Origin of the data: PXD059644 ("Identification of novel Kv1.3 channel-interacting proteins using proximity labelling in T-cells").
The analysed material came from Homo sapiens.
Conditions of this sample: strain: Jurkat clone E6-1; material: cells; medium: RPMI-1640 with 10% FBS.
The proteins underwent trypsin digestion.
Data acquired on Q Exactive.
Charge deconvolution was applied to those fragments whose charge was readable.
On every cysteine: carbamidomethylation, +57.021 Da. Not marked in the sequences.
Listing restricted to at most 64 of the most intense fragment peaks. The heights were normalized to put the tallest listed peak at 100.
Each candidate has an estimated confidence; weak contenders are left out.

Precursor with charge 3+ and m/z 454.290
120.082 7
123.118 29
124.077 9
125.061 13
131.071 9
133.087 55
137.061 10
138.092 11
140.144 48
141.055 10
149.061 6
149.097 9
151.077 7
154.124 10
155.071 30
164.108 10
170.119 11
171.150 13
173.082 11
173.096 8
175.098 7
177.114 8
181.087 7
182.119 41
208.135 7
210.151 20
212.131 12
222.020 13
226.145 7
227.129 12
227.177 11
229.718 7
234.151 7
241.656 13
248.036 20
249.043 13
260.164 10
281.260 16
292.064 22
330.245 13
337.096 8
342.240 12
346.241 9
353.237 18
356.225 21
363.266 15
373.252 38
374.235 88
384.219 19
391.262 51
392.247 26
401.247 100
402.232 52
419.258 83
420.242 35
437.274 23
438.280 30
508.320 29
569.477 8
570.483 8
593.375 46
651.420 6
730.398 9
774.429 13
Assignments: b2 227.177; b4-NH3²⁺ 234.151; b3 356.225; y3 374.235
Interpretation: LLEKLYKVNLK (0.55)
Precursor neutral mass: 1359.848 Da